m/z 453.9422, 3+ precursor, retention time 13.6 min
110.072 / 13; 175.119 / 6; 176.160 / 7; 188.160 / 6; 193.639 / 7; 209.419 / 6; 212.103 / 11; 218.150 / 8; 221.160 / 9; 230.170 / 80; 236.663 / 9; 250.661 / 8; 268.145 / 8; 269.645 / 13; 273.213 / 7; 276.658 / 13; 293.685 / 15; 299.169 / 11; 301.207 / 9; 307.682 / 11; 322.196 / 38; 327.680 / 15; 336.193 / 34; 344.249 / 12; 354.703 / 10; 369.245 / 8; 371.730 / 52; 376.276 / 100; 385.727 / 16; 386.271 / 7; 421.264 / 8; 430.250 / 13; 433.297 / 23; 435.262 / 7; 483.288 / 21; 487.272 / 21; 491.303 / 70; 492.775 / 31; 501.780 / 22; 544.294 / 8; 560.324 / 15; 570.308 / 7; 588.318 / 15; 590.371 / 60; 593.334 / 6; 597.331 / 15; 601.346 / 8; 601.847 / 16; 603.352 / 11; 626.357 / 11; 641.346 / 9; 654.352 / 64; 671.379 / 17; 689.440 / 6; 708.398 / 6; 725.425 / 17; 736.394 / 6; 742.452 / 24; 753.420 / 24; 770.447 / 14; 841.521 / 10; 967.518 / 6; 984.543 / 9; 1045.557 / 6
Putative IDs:
#1 [+229.1629]-RNNGVVDK[+229.1629] (prob. 99%)
Elemental formula: C52[13C]8H104N16[15N]2O17; Precursor mass error: +0.9 ppm; Protein: Bifunctional purine biosynthesis protein ATIC (ATIC, P31939); Organism: Homo sapiens; Residues whose order the peaks leave open: none
What each peak is: b1²⁺ (193.639) | whole tag (230.170) | b2²⁺ (250.661) | b3-NH3²⁺ (299.169) | b3²⁺ (307.682) | b4-NH3²⁺ (327.680) | b4²⁺ (336.193) | y1 (376.276) | b5²⁺ (385.727) | b1 (386.271) | b6²⁺ (435.262) | b2-NH3 (483.288) | y2 (491.303) | b7²⁺ (492.775) | y3 (590.371) | b3-NH3 (597.331) | b4-NH3 (654.352) | b4 (671.379) | y4 (689.440) | a5 (742.452) | b5-NH3 (753.420) | b5 (770.447) | b7-NH3 (967.518) | b7 (984.543)

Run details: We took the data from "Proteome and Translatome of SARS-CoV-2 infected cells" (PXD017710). Source species: Homo sapiens. Conditions of this sample: run type: fraction series; material: cells; fraction: 4. Peptides were produced with trypsin as the protease. Data were collected with HCD fragmentation on Q Exactive HF.